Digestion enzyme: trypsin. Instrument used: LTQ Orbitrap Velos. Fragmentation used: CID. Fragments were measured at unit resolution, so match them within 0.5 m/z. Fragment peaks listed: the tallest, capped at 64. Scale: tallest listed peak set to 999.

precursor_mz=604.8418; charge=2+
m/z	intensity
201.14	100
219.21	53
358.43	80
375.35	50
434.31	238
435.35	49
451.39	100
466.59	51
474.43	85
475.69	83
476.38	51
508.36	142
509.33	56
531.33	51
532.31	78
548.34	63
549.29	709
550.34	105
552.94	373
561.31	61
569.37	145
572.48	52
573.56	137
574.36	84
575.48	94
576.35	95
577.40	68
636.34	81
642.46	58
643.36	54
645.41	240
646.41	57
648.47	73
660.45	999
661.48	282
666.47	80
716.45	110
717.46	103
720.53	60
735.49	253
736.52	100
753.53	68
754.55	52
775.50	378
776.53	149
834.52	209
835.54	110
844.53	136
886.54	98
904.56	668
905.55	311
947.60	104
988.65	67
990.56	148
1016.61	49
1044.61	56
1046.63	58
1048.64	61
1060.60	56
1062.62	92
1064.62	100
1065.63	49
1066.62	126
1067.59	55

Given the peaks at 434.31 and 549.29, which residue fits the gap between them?
The residue matching the gap of 114.98 is aspartate (D), residue mass 115.03.

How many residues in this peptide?
8 residues.

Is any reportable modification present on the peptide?
Yes - an iTRAQ 8-plex tag on the N-terminus.

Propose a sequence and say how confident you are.
1. [iTRAQ8plex]-EDSVVLSR [99%]

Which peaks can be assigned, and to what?
375.35 [y3], 434.31 [b1], 435.35 [b1+i], 474.43 [y4], 531.33 [b2-18], 532.31 [b2-17], 549.29 [b2], 550.34 [b2+i], 573.56 [y5], 636.34 [b3], 642.46 [y6-18], 660.45 [y6], 661.48 [y6+i], 735.49 [b4], 736.52 [b4+i], 775.50 [y7], 776.53 [y7+i], 834.52 [b5], 835.54 [b5+i], 947.60 [b6], 1016.61 [b7-18]